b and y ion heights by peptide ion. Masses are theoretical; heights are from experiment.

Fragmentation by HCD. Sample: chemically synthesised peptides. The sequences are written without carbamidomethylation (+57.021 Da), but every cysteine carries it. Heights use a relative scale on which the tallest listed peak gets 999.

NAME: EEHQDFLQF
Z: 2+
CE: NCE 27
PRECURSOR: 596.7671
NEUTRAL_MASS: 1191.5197
166.086 = 440 y1+
294.145 = 210 y2+
393.656 = 90 b6++
396.151 = 50 b3+
407.229 = 10 y3+
450.198 = 100 b7++
514.228 = 50 b8++
524.210 = 70 b4+
639.237 = 160 b5+
786.305 = 999 b6+
899.389 = 819 b7+
1027.448 = 310 b8+
//

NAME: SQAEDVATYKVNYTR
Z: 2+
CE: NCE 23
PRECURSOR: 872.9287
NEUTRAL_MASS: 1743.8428
216.098 = 500 b2+
287.135 = 136 b3+
531.205 = 182 b5+
553.273 = 409 y4+
630.273 = 363 b6+
652.341 = 409 y5+
665.344 = 136 y11++
701.310 = 182 b7+
729.865 = 182 y12++
765.383 = 999 y13++
780.436 = 363 y6+
802.358 = 136 b8+
943.500 = 182 y7+
1044.547 = 545 y8+
1115.584 = 999 y9+
1214.653 = 363 y10+
1329.680 = 318 y11+
//

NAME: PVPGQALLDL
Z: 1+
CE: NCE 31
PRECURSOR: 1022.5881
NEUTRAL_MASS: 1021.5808
197.128 = 80 b2+
351.203 = 30 b4+
360.213 = 20 y3+
479.261 = 60 b5+
544.334 = 20 y5+
550.298 = 130 b6+
663.382 = 130 b7+
776.466 = 70 b8+
826.467 = 999 y8+
891.493 = 60 b9+
925.535 = 40 y9+
//

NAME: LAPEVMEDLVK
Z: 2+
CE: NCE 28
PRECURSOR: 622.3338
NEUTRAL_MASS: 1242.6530
147.113 = 20 y1+
185.128 = 30 b2+
530.273 = 999 y9++
565.792 = 30 y10++
603.335 = 20 y5+
734.375 = 60 y6+
833.444 = 100 y7+
962.486 = 50 y8+
1059.539 = 90 y9+
//

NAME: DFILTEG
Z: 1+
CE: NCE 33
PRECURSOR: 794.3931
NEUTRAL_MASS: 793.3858
205.082 = 60 y2+
263.103 = 999 b2+
306.130 = 100 y3+
376.187 = 619 b3+
419.214 = 30 y4+
489.271 = 50 b4+
590.318 = 30 b5+
//

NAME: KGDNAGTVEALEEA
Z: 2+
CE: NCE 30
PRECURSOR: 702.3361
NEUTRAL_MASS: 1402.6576
219.098 = 180 y2+
348.140 = 80 y3+
372.188 = 130 b8++
436.709 = 300 b9++
461.224 = 20 y4+
472.228 = 380 b10++
486.231 = 50 b5+
528.770 = 70 b11++
543.252 = 40 b6+
644.300 = 120 b7+
743.368 = 240 b8+
872.411 = 450 b9+
943.448 = 999 b10+
1056.532 = 490 b11+
1185.575 = 320 b12+
//

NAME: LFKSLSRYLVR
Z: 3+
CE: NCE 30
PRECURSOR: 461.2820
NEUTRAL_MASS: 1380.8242
175.119 = 90 y1+
261.160 = 30 b2+
397.238 = 20 y6++
453.780 = 30 y7++
497.296 = 460 y8++
561.343 = 999 y9++
634.877 = 559 y10++
//

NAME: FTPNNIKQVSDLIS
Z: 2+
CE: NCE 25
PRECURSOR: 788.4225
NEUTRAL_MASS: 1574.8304
219.134 = 350 y2+
249.123 = 340 b2+
332.218 = 30 y3+
447.245 = 10 y4+
460.219 = 20 b4+
521.788 = 30 b9++
534.277 = 40 y5+
565.304 = 10 b10++
574.262 = 50 b5+
622.817 = 899 b11++
633.345 = 10 y6+
664.364 = 999 y12++
679.359 = 859 b12++
687.346 = 280 b6+
714.888 = 30 y13++
735.901 = 220 b13++
761.404 = 20 y7+
815.441 = 20 b7+
889.499 = 100 y8+
943.500 = 40 b8+
1002.583 = 20 y9+
1042.568 = 110 b9+
1116.626 = 30 y10+
1129.600 = 40 b10+
1230.669 = 10 y11+
1244.627 = 130 b11+
1327.722 = 130 y12+
1357.711 = 270 b12+
//

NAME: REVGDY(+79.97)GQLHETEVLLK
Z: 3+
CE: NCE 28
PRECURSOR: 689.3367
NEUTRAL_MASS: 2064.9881
147.113 = 350 y1+
260.197 = 290 y2+
286.151 = 60 b2+
373.281 = 50 y3+
385.219 = 90 b3+
429.163 = 20 b7++
472.349 = 90 y4+
484.774 = 300 y8++
493.192 = 20 b8++
541.316 = 110 y9++
557.268 = 150 b5+
618.264 = 210 b10++
682.785 = 250 b11++
702.440 = 110 y6+
733.309 = 70 b12++
755.371 = 180 y12++
797.830 = 599 b13++
800.297 = 30 b6+
831.482 = 260 y7+
841.395 = 120 y14++
847.365 = 999 b14++
857.319 = 20 b7+
890.930 = 50 y15++
903.907 = 939 b15++
960.449 = 230 b16++
968.541 = 190 y8+
985.378 = 210 b8+
1081.625 = 30 y9+
1098.462 = 240 b9+
1235.521 = 20 b10+
//

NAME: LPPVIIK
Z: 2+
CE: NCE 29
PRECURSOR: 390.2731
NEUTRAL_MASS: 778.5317
147.113 = 120 y1+
211.144 = 160 b2+
260.197 = 130 y2+
285.205 = 100 y5++
333.731 = 999 y6++
373.281 = 150 y3+
407.265 = 150 b4+
472.349 = 50 y4+
520.349 = 130 b5+
569.402 = 979 y5+
666.455 = 350 y6+
//